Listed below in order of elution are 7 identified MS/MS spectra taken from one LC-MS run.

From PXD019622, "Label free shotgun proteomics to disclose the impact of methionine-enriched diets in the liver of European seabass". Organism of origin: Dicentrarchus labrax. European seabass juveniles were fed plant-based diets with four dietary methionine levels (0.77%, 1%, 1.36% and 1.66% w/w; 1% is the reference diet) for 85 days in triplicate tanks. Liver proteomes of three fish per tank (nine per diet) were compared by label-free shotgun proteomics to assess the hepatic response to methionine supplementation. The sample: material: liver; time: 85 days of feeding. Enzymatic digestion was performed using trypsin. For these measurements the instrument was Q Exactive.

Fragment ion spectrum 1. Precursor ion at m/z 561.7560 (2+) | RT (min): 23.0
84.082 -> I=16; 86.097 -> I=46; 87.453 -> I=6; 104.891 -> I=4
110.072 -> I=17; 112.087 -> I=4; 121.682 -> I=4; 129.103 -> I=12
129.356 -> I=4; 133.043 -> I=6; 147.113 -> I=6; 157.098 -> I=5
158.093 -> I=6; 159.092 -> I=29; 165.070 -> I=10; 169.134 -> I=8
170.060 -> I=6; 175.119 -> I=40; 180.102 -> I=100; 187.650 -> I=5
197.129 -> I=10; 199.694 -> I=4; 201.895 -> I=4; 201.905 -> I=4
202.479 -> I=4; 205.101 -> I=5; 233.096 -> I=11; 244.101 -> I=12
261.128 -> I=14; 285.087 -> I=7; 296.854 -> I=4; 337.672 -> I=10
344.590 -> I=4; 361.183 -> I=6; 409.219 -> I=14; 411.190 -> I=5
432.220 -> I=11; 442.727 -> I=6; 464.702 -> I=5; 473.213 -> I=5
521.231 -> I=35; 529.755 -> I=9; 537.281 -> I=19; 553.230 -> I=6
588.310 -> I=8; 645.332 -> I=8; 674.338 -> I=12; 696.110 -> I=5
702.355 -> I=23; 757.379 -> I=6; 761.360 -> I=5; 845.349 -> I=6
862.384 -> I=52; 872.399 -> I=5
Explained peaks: 175.119 (y1); 361.183 (y3); 432.220 (y4); 588.310 (y6); 645.332 (y7); 702.355 (y8); 862.384 (y9); 261.128 (b2); 158.093 (y1-NH3); 197.129 (b2-CH4SO); 529.755 (parent-CH4SO++); 86.097 (Imm-L/I); 112.087 (Imm-R-NH3); 133.043 (Imm-C(cam))
Suggested sequence: LM[+15.9949]C[+57.0215]GGGVAADR [confident, 99%]
Precursor mass error: +1.5 ppm | Cleavages seen: 7 of 10 | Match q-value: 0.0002

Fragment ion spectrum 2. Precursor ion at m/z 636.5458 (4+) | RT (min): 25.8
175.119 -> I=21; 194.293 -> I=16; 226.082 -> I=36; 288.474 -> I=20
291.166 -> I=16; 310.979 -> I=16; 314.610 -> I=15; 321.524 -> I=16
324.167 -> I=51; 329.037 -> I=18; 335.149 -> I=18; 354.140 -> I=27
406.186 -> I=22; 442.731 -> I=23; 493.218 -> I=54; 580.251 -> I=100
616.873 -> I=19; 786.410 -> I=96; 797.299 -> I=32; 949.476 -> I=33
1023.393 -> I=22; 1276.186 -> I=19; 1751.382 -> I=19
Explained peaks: 175.119 (y1); 335.149 (y2); 406.186 (y3); 493.218 (y4); 580.251 (y5); 797.299 (y7); 1023.393 (y9); 226.082 (b2-H2O); 354.140 (b4-H2O)
Suggested sequence: ENAGAAEKPITIHSTPEGC[+57.0215]SSAC[+57.0215]R [fairly confident, 90%]
Precursor mass error: +0.0 ppm | Cleavages seen: 7 of 23 | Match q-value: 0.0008

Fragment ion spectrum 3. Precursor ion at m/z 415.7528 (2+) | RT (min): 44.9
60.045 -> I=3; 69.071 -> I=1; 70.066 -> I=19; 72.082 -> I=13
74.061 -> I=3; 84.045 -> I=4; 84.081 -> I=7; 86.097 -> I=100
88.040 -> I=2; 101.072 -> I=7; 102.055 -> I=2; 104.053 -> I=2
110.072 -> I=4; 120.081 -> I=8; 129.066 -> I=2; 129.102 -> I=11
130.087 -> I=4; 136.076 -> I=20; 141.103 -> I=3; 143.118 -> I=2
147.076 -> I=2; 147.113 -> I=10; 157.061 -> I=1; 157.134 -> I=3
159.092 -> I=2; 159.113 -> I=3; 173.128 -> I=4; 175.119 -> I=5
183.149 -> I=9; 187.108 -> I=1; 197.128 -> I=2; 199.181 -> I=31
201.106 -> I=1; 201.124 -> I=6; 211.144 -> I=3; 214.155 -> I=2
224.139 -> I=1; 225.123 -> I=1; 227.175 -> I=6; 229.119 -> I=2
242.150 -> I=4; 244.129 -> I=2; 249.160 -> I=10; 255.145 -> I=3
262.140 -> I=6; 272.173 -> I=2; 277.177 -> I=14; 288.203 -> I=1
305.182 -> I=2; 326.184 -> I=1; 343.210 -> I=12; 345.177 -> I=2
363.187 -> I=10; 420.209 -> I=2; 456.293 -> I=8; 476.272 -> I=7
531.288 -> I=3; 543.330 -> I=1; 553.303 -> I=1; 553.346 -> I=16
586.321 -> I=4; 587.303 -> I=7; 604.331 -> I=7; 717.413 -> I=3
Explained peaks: 147.113 (y1); 262.140 (y2); 363.187 (y3); 476.272 (y4); 604.331 (y5); 717.413 (y6); 227.175 (b2); 129.102 (y1-H2O); 130.087 (y1-NH3); 244.129 (y2-H2O); 345.177 (y3-H2O); 586.321 (y5-H2O); 587.303 (y5-NH3); 199.181 (a2); 214.155 (internal LQ-CO); 242.150 (internal LQ); 74.061 (Imm-T); 84.045 (Imm-Q-NH3); 84.081 (Imm-K-NH3); 86.097 (Imm-L/I); 88.040 (Imm-D); 101.072 (Imm-Q)
Suggested sequence: LLQLTDK [confident, 99%]
Precursor mass error: +0.2 ppm | Cleavages seen: 6 of 6 | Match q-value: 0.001

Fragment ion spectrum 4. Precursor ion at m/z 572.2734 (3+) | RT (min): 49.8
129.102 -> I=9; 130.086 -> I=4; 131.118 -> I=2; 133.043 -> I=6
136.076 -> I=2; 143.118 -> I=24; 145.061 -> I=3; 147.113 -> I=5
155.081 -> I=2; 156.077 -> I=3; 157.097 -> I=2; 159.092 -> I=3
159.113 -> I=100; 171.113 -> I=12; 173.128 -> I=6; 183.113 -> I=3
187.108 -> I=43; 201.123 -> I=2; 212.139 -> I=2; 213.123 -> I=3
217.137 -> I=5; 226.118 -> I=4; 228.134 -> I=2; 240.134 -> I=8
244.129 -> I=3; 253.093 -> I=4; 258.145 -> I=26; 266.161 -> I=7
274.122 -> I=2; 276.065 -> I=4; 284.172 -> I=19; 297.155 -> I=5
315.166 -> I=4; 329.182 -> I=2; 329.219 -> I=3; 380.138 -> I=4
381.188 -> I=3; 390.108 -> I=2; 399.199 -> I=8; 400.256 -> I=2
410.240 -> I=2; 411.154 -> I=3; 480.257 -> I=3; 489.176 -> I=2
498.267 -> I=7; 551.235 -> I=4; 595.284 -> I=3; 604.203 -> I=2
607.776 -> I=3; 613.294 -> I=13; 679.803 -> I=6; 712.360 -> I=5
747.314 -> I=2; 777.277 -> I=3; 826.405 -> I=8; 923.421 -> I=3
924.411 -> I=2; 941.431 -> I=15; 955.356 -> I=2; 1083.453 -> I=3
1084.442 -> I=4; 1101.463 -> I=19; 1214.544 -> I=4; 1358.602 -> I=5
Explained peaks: 147.113 (y1); 284.172 (y2); 399.199 (y3); 498.267 (y4); 613.294 (y5); 712.360 (y6); 826.405 (y7); 941.431 (y8); 1101.463 (y9); 551.235 (y9++); 1214.544 (y10); 607.776 (y10++); 1358.602 (y12); 679.803 (y12++); 187.108 (b2); 258.145 (b3); 129.102 (y1-H2O); 130.086 (y1-NH3); 266.161 (y2-H2O); 381.188 (y3-H2O); 480.257 (y4-H2O); 595.284 (y5-H2O); 923.421 (y8-H2O); 924.411 (y8-NH3); 1083.453 (y9-H2O); 1084.442 (y9-NH3); 240.134 (b3-H2O); 159.113 (a2); 143.118 (internal VA-CO); 145.061 (internal GS); 157.097 (internal VG); 171.113 (internal VA); 173.128 (internal SL-CO); 183.113 (internal SL-H2O); 201.123 (internal SL); 226.118 (internal VGS-H2O); 228.134 (internal AVG); 244.129 (internal VGS); 253.093 (internal DH); 274.122 (internal LC[+57.0215]); 276.065 (internal C[+57.0215]D); 315.166 (internal AVGS); 390.108 (internal C[+57.0215]DN); 489.176 (internal C[+57.0215]DNV); 133.043 (Imm-C(cam))
Suggested sequence: SVAVGSLC[+57.0215]DNVDVDHK [confident, 99%]
Precursor mass error: -0.5 ppm | Cleavages seen: 13 of 15 | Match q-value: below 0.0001

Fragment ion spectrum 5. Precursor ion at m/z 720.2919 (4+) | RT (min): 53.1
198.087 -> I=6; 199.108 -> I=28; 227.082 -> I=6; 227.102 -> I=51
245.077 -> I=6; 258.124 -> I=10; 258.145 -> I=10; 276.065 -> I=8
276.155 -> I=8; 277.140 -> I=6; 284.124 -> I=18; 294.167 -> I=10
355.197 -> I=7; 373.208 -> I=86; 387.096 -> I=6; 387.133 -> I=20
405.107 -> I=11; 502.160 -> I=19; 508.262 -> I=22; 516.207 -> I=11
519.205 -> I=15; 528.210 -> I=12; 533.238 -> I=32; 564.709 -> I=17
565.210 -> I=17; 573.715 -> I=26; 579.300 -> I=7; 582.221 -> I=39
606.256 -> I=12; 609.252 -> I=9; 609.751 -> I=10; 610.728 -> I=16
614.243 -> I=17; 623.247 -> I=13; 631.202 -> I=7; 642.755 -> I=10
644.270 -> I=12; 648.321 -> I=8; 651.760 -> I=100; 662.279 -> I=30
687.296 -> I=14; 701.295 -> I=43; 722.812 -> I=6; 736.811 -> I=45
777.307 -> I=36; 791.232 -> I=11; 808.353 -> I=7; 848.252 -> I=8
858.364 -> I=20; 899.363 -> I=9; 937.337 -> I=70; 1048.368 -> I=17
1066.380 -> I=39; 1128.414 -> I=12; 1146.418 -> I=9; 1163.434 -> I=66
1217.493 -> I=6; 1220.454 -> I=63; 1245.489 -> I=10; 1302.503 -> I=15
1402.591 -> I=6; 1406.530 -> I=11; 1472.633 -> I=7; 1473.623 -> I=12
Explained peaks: 276.155 (y2); 373.208 (y3); 533.238 (y4); 662.279 (y5); 777.307 (y6); 937.337 (y7); 1066.380 (y8); 1163.434 (y9); 582.221 (y9++); 1220.454 (y10); 610.728 (y10++); 1406.530 (y11); 294.167 (b2); 508.262 (b4); 579.300 (b5); 899.363 (b7); 1146.418 (b9); 573.715 (b9++); 1245.489 (b10); 623.247 (b10++); 1302.503 (b11); 651.760 (b11++); 701.295 (b12++); 736.811 (b13++); 858.364 (b15++); 258.145 (y2-H2O); 355.197 (y3-H2O); 516.207 (y4-NH3); 644.270 (y5-H2O); 1048.368 (y8-H2O); 277.140 (b2-NH3); 1128.414 (b9-H2O); 564.709 (b9-H2O++); 614.243 (b10-H2O++); 642.755 (b11-H2O++); 1217.493 (a10); 199.108 (internal PE-CO); 227.102 (internal PE); 245.077 (internal DE); 258.124 (internal AW); 276.065 (internal C[+57.0215]D); 284.124 (internal GPE); 387.096 (internal EC[+57.0215]D-H2O); 387.133 (internal PEC[+57.0215]); 405.107 (internal EC[+57.0215]D); 502.160 (internal PEC[+57.0215]D); 631.202 (internal PEC[+57.0215]DE); 791.232 (internal PEC[+57.0215]DEC[+57.0215]); 565.210 (b9-H2O++ 13C)
Suggested sequence: HRVDAC[+57.0215]C[+57.0215]C[+57.0215]SVGVAWGPEC[+57.0215]DEC[+57.0215]PEK [confident, 99%]
Precursor mass error: -0.4 ppm | Cleavages seen: 18 of 23 | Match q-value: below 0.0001

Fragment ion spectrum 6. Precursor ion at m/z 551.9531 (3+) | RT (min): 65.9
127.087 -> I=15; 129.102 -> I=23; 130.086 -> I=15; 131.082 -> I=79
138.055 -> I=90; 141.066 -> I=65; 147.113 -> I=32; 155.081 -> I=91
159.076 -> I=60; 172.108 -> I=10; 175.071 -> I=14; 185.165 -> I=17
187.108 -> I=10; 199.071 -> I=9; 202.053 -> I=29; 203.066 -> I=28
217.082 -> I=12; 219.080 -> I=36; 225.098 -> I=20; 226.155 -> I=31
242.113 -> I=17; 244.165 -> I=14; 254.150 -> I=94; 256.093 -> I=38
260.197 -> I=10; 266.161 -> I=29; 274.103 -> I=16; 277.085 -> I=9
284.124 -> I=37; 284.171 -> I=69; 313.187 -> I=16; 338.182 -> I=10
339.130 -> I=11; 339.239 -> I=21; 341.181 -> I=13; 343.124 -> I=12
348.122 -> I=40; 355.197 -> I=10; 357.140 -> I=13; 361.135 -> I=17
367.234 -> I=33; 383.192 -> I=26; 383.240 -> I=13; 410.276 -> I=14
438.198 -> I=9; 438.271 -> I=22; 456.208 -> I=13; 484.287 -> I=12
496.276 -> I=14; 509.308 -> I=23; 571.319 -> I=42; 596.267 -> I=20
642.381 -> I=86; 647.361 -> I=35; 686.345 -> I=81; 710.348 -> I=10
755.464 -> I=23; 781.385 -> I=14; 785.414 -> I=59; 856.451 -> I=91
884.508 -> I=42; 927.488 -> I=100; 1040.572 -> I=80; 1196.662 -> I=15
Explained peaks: 147.113 (y1); 284.171 (y2); 383.240 (y3); 484.287 (y4); 571.319 (y5); 686.345 (y6); 785.414 (y7); 856.451 (y8); 927.488 (y9); 1040.572 (y10); 1196.662 (y12); 647.361 (y13++); 159.076 (b2); 274.103 (b3); 361.135 (b4); 129.102 (y1-H2O); 130.086 (y1-NH3); 266.161 (y2-H2O); 141.066 (b2-H2O); 256.093 (b3-H2O); 343.124 (b4-H2O); 596.267 (b7-H2O); 131.082 (a2); 127.087 (internal PG-CO); 155.081 (internal PG); 175.071 (internal DS-CO); 199.071 (internal TD-H2O); 203.066 (internal DS); 217.082 (internal TD); 242.113 (internal SPG); 254.150 (internal PGV); 338.182 (internal TVH); 341.181 (internal SPGV); 357.140 (internal DSPG); 367.234 (internal PGVL); 438.271 (internal PGVLA); 509.308 (internal PGVLAA)
Suggested sequence: GTDSPGVLAAVDSTVHK [confident, 99%]
Precursor mass error: +0.3 ppm | Cleavages seen: 14 of 16 | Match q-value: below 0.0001

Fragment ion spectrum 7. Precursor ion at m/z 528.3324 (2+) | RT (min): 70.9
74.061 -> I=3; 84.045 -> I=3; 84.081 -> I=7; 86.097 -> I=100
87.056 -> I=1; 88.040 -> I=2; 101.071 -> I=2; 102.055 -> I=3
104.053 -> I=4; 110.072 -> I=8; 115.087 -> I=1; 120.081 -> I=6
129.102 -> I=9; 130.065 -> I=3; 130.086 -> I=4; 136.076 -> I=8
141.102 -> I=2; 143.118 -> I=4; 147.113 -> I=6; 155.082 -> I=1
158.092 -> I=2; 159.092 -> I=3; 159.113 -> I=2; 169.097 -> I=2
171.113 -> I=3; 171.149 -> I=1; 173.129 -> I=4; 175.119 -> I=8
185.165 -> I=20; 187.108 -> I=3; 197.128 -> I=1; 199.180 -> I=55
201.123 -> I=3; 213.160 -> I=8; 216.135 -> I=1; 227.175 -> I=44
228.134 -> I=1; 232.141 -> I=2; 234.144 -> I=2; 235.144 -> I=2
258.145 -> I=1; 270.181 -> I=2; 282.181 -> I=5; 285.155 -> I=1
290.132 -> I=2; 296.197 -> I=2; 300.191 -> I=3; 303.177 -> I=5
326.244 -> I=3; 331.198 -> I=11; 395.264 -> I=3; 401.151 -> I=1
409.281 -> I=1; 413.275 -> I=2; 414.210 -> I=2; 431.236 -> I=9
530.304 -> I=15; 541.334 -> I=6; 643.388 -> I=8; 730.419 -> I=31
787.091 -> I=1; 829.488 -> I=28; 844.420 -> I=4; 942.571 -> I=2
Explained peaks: 175.119 (y1); 303.177 (y3); 431.236 (y4); 530.304 (y5); 643.388 (y6); 730.419 (y7); 829.488 (y8); 942.571 (y9); 227.175 (b2); 326.244 (b3); 413.275 (b4); 158.092 (y1-NH3); 414.210 (y4-NH3); 395.264 (b4-H2O); 199.180 (a2); 159.113 (internal VS-CO); 169.097 (internal VS-H2O); 173.129 (internal SL-CO); 185.165 (internal LV-CO); 187.108 (internal VS); 201.123 (internal SL); 213.160 (internal LV); 228.134 (internal VQ); 282.181 (internal LVS-H2O); 285.155 (internal VQG); 300.191 (internal LVS); 84.045 (Imm-Q-NH3); 86.097 (Imm-L/I); 101.071 (Imm-Q)
Suggested sequence: ILVSLVQGAR [confident, 99%]
Precursor mass error: +0.3 ppm | Cleavages seen: 8 of 9 | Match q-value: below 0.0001